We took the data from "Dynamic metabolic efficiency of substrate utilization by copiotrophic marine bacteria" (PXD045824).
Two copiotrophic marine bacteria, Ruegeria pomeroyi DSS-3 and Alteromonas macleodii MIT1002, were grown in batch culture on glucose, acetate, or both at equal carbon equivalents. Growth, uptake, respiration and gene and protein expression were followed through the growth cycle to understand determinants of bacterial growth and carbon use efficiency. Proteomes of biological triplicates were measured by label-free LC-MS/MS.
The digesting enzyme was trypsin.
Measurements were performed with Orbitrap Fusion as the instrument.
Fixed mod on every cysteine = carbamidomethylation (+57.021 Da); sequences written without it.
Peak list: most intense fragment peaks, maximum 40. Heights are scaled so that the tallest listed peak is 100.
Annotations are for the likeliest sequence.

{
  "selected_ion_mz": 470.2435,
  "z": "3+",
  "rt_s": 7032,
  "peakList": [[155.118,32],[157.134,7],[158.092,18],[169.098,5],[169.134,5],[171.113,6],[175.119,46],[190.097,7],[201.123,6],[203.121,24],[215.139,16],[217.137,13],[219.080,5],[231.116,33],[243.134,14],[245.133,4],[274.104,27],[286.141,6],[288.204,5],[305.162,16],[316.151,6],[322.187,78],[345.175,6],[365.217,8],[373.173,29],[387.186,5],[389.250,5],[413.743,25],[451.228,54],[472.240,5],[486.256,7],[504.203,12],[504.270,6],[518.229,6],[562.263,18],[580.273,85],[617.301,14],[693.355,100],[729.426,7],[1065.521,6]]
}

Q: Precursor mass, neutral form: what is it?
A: 1407.709 Da, where the mass equals 3 times (m/z − 1.00728).

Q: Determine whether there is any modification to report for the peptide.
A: No.

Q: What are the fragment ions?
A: [(693.36, "y5"), (580.27, "y4"), (322.19, "y2"), (451.23, "y3"), (175.12, "y1"), (231.12, "b2"), (373.17, "int. SDAV"), (274.10, "int. SDA"), (203.12, "a2"), (562.26, "y4-H2O"), (158.09, "y1-NH3"), (305.16, "y2-NH3"), (215.14, "int. LE-CO"), (617.30, "b6"), (243.13, "int. LE"), (217.14, "int. MI-CO"), (1065.52, "y9"), (286.14, "int. DAV"), (316.15, "int. ISD"), (201.12, "int. IS"), (171.11, "int. AV"), (387.19, "int. ISDA"), (245.13, "int. MI")]

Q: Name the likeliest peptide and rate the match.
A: VMISDAVLEEFR (99%)